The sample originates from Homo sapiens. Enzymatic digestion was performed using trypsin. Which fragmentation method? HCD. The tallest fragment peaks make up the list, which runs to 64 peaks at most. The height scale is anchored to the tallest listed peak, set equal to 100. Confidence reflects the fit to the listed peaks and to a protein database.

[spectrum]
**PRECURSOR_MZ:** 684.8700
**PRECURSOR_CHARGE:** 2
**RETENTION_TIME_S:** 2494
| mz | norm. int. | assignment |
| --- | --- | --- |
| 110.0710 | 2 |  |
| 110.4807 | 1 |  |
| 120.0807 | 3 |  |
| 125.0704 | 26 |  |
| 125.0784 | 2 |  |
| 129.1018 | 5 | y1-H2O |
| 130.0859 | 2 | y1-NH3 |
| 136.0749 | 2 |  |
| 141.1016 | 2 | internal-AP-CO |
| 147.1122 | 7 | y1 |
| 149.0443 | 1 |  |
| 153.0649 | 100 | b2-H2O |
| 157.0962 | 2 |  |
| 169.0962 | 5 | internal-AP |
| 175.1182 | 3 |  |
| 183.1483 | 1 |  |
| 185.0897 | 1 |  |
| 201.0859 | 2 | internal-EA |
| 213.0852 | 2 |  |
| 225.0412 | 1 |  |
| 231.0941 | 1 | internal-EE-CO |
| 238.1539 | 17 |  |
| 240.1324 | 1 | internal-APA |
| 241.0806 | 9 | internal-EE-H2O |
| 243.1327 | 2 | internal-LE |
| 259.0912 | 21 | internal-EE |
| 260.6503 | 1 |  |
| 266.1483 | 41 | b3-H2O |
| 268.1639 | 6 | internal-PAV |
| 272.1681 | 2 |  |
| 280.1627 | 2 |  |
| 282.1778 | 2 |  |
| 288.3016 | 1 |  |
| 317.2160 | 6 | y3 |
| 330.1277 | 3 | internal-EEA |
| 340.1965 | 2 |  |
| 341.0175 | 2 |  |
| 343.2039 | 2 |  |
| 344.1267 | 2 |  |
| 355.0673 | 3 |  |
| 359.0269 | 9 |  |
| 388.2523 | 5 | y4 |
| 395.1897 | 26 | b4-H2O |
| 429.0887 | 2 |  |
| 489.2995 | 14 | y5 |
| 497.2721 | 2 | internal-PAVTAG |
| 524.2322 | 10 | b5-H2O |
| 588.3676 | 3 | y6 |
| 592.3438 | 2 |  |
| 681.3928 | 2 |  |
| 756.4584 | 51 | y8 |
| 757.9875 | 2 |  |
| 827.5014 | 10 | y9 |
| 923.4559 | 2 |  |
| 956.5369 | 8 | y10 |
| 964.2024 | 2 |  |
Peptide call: (ac)-AGLEEAPAVTAGLK (prob. 0.99)
Elemental formula: C60H101N15O21 | Share of listed intensity explained: 77% | Cleavages seen: 8 of 13 | From protein: Tumor necrosis factor ligand superfamily member 13B (TNFSF13B, Q9Y275) | Residues whose order the peaks leave open: A1-E4, P7-A8, G12-L13